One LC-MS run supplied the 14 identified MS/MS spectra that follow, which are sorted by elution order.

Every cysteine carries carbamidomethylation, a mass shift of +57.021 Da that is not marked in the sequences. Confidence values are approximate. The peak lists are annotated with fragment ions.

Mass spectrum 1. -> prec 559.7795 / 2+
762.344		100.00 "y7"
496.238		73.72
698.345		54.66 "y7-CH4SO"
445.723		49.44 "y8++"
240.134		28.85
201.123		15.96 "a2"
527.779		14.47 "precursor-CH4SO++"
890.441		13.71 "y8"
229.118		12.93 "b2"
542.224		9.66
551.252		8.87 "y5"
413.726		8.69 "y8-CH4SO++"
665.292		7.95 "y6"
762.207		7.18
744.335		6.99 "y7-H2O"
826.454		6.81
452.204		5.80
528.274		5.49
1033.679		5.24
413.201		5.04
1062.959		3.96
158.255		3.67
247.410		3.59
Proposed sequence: VEKPNGEM[Oxidation]AK (strong, 90%)
PTMs: oxidation on M8

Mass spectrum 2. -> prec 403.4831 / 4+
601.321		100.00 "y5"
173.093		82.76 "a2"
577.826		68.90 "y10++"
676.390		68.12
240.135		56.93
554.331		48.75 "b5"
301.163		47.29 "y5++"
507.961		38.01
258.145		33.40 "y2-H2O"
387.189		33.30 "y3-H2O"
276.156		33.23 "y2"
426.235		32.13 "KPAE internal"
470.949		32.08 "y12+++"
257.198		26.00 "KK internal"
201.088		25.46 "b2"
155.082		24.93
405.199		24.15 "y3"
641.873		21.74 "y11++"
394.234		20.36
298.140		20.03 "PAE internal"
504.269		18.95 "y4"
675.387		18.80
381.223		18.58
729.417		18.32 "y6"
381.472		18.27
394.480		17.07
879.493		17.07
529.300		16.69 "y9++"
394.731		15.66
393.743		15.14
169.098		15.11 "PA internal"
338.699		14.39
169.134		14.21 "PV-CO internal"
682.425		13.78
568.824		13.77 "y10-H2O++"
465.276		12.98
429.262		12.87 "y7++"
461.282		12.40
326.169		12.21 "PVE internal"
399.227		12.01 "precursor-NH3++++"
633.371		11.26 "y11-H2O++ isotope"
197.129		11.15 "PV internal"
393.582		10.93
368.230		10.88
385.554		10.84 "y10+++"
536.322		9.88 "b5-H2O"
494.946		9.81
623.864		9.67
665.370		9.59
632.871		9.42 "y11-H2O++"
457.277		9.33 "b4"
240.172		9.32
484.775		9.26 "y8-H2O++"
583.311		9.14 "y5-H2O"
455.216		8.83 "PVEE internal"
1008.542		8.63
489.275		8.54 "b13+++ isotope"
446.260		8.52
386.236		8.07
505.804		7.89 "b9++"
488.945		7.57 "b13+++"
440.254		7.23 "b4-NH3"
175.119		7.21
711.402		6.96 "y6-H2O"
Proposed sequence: AEKKPAEKKPVEEK (very strong, 99%)
PTMs: none

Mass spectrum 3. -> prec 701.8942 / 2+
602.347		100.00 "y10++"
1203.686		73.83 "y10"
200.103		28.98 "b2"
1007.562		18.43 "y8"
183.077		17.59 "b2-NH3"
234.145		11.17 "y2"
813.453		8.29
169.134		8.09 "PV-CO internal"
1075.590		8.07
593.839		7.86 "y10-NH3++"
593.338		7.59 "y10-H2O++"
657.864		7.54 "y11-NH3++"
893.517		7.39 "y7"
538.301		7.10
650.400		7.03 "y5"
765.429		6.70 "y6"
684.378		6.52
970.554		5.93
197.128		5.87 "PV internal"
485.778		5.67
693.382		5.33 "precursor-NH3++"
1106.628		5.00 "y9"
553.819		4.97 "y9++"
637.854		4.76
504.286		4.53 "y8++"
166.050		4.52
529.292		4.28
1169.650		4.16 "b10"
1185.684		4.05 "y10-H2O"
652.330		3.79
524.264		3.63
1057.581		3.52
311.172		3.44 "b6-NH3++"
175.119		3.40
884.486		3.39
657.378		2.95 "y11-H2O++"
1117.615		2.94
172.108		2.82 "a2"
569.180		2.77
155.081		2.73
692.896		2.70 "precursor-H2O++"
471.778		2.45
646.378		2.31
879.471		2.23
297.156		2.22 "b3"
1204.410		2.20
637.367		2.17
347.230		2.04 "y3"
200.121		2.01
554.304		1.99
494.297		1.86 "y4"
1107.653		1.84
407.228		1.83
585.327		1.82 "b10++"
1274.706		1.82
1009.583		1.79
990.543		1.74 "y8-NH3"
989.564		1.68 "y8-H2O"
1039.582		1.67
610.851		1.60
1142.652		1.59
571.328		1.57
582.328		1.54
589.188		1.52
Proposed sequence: AQPVNKDRFISK (very strong, 99%)
PTMs: none

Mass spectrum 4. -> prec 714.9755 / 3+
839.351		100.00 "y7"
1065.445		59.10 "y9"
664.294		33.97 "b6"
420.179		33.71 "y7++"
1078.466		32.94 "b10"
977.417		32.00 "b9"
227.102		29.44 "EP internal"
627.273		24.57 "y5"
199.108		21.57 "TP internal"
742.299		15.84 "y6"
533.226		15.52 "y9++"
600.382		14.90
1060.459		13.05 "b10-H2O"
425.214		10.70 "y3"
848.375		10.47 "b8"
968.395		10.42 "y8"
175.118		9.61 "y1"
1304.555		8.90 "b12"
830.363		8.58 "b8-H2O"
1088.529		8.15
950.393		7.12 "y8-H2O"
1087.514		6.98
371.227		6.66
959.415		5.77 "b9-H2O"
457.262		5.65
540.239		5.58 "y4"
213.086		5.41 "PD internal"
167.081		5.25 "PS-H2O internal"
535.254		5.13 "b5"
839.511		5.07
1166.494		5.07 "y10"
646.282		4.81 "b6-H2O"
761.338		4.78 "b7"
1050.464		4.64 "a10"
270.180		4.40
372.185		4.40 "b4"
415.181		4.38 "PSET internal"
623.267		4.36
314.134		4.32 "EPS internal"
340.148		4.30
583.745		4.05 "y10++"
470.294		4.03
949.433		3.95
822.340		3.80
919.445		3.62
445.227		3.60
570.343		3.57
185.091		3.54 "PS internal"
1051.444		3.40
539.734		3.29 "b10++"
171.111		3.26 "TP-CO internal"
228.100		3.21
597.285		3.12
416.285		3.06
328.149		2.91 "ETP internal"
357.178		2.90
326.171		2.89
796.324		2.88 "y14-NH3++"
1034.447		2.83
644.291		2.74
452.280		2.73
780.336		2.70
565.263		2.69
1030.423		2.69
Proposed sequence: KGGEYEPSETPEPDSDYSR (very strong, 99%)
PTMs: none

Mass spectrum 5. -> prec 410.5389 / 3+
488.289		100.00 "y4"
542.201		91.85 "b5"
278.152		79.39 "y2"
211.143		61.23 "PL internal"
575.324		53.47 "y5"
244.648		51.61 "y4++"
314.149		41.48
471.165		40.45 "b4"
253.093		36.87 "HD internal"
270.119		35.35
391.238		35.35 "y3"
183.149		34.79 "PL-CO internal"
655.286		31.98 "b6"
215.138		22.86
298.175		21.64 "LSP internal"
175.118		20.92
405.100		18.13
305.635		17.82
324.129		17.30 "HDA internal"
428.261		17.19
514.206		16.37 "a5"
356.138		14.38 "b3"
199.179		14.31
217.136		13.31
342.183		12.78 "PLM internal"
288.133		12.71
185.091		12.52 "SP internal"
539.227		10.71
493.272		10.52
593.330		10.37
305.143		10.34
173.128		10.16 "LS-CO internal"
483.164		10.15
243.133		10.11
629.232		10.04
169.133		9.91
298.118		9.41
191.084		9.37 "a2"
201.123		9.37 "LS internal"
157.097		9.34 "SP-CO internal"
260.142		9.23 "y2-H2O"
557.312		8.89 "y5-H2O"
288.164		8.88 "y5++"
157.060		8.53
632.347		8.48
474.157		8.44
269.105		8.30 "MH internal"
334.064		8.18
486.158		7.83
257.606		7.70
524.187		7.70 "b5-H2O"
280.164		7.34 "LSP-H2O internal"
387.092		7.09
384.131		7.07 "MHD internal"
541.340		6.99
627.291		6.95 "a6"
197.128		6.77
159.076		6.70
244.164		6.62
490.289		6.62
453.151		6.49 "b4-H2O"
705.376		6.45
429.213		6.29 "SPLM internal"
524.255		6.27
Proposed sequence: SMHDALSPLMK (very strong, 99%)
PTMs: none

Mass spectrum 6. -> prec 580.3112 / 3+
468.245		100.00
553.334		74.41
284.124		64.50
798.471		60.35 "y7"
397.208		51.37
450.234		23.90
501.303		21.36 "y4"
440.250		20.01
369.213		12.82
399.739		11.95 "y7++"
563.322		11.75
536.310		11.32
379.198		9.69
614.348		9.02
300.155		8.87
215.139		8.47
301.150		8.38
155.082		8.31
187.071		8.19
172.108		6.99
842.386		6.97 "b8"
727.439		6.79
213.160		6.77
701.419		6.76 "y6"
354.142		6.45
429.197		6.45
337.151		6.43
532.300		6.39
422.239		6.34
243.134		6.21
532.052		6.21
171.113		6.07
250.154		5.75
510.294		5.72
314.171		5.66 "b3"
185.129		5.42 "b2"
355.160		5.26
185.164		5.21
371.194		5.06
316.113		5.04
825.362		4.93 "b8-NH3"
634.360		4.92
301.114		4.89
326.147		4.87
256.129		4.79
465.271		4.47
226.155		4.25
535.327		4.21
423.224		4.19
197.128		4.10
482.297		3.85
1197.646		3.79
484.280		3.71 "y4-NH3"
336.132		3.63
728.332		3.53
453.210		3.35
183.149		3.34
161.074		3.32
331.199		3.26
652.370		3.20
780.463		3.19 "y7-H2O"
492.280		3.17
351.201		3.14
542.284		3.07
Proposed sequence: LAEELGDNVPSLPKEK (strong, 90%)
PTMs: none

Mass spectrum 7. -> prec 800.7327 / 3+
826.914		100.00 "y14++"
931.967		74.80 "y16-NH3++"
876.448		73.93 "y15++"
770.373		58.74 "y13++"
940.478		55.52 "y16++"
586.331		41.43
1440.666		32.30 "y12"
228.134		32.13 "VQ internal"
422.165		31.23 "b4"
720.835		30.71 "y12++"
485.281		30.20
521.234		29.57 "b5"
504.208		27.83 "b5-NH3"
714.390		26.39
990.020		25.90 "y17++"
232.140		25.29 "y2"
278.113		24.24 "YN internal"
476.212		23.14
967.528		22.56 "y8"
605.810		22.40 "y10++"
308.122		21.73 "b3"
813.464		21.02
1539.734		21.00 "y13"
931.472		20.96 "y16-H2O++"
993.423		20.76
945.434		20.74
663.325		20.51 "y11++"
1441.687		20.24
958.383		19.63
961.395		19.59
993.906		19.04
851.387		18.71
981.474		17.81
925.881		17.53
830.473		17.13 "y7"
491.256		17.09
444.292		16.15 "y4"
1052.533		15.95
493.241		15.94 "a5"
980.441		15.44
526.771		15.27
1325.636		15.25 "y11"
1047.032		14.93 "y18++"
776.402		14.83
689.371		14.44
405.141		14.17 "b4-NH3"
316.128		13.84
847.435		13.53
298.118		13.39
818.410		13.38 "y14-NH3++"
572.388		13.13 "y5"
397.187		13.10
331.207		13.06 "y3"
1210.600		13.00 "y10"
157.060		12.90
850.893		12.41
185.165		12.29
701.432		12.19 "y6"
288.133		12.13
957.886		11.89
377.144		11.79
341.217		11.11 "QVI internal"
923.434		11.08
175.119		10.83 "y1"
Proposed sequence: SGYNVQVIVDDNEHEEKLVGR (very strong, 99%)
PTMs: none

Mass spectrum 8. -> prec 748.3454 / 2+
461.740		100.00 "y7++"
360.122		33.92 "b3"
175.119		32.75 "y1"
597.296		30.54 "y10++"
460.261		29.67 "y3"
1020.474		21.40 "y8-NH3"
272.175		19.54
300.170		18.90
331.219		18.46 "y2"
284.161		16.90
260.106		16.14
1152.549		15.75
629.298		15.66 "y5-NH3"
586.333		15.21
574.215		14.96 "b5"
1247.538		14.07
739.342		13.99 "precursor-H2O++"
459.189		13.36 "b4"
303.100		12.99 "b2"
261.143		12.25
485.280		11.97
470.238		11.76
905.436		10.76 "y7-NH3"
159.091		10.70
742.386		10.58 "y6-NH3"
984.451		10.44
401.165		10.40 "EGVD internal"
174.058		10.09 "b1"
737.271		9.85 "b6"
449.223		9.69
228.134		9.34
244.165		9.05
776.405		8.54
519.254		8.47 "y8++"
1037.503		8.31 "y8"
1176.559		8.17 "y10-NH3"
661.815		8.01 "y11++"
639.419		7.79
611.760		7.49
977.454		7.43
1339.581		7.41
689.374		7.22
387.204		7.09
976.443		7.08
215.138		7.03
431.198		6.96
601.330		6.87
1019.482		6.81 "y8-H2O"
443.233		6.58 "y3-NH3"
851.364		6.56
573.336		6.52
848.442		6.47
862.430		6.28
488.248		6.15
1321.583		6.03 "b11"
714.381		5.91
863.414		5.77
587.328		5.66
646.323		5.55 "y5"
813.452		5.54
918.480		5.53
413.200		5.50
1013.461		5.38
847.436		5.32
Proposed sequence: [Acetyl]-MEGVDYLADERR (very strong, 99%)
PTMs: acetylation on the N-terminus

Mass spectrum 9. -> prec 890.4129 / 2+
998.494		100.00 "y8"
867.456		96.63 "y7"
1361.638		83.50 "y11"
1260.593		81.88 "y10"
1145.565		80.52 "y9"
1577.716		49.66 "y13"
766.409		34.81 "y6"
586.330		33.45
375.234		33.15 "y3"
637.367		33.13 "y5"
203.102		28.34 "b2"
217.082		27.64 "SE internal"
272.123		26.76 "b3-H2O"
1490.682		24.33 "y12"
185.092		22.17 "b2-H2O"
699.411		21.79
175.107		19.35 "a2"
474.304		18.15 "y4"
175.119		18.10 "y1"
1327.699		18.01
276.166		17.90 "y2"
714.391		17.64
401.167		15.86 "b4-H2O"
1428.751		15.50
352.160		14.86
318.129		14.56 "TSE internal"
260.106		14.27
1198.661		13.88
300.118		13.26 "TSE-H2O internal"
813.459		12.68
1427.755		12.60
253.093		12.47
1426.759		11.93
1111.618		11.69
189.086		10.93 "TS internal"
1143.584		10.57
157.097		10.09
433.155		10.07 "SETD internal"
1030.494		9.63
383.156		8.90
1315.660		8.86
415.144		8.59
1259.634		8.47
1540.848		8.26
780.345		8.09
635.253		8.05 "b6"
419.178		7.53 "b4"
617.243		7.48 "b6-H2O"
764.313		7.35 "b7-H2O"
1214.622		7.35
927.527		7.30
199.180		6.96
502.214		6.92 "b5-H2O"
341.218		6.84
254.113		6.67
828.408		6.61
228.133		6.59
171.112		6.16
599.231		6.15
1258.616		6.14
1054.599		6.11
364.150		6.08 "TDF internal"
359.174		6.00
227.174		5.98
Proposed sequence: TTSETDFMTEYVVTR (very strong, 99%)
PTMs: none

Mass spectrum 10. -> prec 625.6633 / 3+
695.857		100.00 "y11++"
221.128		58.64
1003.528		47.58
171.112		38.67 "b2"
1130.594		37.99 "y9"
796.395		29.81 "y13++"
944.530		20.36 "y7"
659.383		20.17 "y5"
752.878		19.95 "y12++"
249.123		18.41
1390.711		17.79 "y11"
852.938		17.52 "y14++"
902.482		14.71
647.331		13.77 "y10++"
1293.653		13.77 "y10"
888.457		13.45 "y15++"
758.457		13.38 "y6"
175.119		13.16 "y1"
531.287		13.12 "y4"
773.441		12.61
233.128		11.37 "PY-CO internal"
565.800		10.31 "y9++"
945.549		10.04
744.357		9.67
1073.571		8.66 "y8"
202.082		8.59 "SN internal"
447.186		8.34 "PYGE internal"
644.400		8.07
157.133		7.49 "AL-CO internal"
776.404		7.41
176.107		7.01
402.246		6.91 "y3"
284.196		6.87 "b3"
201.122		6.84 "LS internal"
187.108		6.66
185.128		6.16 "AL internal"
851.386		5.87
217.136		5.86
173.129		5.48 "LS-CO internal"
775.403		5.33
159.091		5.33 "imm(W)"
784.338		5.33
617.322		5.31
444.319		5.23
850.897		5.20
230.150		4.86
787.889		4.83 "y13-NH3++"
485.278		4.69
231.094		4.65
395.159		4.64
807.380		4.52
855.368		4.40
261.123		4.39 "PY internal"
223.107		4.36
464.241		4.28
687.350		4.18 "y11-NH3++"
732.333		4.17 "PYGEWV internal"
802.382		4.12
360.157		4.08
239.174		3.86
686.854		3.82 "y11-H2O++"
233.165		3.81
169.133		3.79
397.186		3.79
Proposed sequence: VALSNPYGEWVKENLR (very strong, 99%)
PTMs: none

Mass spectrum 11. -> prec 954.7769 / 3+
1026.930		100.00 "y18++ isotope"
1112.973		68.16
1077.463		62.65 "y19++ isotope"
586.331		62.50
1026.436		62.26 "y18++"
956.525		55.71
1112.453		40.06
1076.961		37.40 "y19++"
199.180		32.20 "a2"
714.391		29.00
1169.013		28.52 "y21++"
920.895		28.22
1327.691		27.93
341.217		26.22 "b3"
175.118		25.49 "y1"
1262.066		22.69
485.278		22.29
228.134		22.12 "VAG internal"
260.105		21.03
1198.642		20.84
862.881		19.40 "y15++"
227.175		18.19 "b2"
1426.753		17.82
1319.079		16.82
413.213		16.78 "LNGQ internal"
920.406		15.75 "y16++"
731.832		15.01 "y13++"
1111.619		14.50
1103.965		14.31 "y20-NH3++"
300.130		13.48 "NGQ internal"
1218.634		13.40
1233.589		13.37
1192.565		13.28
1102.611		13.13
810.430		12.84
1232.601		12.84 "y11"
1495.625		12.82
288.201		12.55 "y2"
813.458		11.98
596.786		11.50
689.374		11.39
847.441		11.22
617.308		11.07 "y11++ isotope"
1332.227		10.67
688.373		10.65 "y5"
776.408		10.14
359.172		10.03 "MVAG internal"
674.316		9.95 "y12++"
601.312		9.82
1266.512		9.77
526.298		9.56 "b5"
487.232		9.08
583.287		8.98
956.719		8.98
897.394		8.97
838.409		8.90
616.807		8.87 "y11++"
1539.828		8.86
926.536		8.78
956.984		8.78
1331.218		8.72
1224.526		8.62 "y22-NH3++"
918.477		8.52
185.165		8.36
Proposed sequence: LLNGQLATPDDFDDDAMVAGDDREIR (very strong, 99%)
PTMs: none

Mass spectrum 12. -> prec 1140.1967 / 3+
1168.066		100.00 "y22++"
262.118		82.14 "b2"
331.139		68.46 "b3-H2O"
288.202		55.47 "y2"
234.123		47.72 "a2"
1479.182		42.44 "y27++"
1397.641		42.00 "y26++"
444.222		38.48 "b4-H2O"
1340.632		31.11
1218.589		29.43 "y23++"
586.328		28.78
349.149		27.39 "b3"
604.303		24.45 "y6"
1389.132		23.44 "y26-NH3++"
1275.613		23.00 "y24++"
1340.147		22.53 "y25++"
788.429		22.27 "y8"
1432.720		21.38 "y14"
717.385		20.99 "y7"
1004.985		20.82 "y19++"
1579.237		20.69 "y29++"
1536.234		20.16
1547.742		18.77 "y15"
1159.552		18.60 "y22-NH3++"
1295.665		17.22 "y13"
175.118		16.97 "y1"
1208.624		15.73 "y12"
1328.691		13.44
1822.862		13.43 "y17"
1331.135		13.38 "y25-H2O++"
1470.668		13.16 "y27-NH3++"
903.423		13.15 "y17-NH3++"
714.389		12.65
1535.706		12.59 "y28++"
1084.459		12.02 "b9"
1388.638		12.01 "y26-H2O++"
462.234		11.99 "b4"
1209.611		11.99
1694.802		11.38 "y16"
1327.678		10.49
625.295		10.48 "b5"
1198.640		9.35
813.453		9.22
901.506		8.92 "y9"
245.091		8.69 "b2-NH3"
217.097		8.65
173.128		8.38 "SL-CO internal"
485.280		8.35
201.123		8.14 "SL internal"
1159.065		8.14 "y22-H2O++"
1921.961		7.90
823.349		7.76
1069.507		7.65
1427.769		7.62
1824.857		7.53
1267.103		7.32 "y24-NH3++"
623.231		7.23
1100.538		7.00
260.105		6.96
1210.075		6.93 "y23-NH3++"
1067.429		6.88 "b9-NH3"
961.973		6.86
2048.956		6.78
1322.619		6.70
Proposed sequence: NFSLYDENTPTQSVQFDHSGSYLALGGSDIR (very strong, 99%)
PTMs: none

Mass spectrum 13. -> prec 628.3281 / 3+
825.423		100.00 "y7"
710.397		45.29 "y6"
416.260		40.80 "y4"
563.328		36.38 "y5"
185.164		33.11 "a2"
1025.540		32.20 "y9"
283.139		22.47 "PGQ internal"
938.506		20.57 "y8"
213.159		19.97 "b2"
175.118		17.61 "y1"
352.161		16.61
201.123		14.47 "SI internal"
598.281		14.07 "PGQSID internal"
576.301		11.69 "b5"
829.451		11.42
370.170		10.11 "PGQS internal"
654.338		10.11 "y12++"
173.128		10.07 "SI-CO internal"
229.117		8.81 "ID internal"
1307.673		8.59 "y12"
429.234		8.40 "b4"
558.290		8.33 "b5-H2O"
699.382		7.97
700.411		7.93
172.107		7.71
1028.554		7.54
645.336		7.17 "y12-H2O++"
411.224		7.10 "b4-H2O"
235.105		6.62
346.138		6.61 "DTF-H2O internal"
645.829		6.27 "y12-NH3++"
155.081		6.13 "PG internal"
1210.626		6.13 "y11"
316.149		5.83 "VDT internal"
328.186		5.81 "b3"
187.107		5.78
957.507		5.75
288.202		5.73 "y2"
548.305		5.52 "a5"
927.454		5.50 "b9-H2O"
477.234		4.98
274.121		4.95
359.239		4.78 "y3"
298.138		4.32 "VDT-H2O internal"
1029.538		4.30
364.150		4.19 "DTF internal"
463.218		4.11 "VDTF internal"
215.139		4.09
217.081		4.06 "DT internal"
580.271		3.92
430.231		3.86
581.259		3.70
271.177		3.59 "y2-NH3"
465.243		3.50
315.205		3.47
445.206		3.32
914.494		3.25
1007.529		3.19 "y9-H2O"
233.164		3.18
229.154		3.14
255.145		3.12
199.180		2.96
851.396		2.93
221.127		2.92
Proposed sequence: IVDTFPGQSIDFFGALR (very strong, 99%)
PTMs: none

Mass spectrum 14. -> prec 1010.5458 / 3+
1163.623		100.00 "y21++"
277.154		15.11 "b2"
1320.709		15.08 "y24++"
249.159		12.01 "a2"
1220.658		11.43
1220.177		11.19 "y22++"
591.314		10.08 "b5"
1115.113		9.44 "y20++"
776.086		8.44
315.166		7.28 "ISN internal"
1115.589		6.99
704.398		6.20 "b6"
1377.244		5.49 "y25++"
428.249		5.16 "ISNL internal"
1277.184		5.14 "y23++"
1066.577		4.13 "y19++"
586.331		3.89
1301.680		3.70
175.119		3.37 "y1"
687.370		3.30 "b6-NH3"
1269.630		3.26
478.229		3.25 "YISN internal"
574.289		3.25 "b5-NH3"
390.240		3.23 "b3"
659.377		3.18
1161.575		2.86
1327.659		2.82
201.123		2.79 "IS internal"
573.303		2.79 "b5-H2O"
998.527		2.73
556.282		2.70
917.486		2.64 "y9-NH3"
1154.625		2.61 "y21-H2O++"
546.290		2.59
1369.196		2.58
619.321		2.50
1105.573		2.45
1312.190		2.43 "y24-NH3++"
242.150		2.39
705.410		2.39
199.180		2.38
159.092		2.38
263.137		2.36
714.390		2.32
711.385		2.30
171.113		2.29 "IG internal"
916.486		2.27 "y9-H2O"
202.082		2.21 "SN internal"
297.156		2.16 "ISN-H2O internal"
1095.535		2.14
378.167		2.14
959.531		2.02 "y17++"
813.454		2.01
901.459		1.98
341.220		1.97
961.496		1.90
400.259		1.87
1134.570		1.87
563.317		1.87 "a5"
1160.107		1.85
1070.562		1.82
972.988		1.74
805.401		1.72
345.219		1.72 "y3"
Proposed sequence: IYISNLPPDVTIEELRELFGSIGQVAR (strong, 90%)
PTMs: none

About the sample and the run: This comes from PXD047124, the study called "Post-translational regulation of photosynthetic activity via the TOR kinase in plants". In terms of species, the sample is from Nicotiana benthamiana. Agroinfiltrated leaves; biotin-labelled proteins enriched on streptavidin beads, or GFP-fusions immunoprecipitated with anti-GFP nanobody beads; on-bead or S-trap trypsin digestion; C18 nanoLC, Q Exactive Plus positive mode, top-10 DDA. Conditions of this sample: material: leaf; treatment: AZD-8055 (TOR inhibitor); dose: 10 µM. Cleavage enzyme: trypsin. Frag. method: HCD.